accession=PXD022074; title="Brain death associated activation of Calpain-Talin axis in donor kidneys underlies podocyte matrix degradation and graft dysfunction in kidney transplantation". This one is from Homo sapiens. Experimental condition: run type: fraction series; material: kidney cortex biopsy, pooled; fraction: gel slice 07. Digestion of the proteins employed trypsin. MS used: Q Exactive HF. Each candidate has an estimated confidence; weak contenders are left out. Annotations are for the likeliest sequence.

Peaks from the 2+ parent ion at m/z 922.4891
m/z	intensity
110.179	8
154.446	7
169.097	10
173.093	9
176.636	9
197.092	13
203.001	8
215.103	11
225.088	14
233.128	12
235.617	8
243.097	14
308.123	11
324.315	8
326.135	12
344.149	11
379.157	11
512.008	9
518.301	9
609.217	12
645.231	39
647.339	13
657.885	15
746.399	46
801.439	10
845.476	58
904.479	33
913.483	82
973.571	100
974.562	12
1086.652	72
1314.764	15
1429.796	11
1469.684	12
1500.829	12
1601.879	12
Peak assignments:
y_4: 518.301
y_5 +E: 647.339
y_6 +V: 746.399
y_7 +V: 845.476
y_8 +K: 973.571
y_9 +I: 1086.652
y_11 +DL: 1314.764
y_11^2: 657.885
y_12 +D: 1429.796
y_13 +A: 1500.829
y_14 +T: 1601.879
y_14^2: 801.439
b_2 +(+42.01)-EA: 243.097
b_3 +T: 344.149
b_6 +ADD: 645.231
b_2-H2O: 225.088
b_3-H2O: 326.135
a_2: 215.103
precursor-H2O^2: 913.483
int AT: 173.093
Possible sequences:
* (+42.01)-EATADDLIKVVEELTR | favoured
Neutral mass: 1842.964 Da